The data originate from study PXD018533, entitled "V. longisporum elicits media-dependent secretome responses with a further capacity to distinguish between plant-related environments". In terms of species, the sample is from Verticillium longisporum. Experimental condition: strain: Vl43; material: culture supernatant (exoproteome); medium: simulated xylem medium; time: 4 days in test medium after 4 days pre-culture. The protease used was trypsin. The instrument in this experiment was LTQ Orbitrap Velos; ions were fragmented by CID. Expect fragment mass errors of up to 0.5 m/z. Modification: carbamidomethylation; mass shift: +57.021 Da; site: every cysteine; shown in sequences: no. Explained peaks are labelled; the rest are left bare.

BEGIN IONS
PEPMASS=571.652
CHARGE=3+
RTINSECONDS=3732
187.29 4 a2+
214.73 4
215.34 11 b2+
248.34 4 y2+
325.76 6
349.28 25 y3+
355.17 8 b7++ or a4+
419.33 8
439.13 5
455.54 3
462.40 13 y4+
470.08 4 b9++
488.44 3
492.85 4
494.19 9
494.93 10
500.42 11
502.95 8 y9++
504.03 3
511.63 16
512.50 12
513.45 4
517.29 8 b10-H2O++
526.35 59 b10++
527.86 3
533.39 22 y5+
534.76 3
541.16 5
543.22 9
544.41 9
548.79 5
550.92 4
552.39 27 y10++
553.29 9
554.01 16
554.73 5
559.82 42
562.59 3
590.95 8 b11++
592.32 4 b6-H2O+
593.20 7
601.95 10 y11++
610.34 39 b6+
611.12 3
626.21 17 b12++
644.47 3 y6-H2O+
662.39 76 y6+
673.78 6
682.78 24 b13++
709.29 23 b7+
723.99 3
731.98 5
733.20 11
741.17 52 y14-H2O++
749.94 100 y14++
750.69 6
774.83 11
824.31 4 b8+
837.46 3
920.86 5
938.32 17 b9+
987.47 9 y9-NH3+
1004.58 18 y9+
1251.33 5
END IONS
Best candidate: ITPAQVVDNIEALTTK (firm)
Modifications: none
Calculated monoisotopic mass: 1711.9356 Da
Bonds covered: 11 of 15
Peptide ends: one end was not made by the enzyme
Order not shown by the fragments: I1-T2, P3-Q5, T15-K16